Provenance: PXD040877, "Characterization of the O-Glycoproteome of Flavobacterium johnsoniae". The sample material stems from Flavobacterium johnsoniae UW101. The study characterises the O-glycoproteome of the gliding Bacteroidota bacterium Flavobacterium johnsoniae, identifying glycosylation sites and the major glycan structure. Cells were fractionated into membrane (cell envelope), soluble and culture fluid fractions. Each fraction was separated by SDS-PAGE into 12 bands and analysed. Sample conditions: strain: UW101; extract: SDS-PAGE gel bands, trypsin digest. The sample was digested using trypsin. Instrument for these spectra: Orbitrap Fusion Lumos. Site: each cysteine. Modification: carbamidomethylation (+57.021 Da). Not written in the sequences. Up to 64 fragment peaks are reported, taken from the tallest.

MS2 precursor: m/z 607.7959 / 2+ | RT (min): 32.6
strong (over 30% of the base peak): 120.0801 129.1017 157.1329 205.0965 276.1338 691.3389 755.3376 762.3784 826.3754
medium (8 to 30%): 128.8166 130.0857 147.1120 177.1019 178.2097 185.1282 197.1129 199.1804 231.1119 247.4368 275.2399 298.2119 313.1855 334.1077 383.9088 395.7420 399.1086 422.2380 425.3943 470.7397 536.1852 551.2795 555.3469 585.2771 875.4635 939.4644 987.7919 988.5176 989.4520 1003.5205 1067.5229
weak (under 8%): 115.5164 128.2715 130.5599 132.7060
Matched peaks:
147.1120 y1 +K
422.2380 y3 +FQ
551.2795 y4 +E
755.3376 y6 +GM[Oxidation]
826.3754 y7 +A
939.4644 y8 +L
1067.5229 y10 +GA
205.0965 b2 +FG
276.1338 b3 +A
129.1017 y1-H2O
130.0857 y1-NH3
691.3389 y6-CH4SO
762.3784 y7-CH4SO
875.4635 y8-CH4SO
1003.5205 y10-CH4SO
177.1019 a2
157.1329 int AL-CO
185.1282 int AL
313.1855 int GALA
334.1077 int GM[Oxidation]E
120.0801 immonium F
Suggested sequence: FGALAGM[Oxidation]EFQK (0.99)
Explained intensity: 74% | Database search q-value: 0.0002 | Measured neutral mass: 1213.577 Da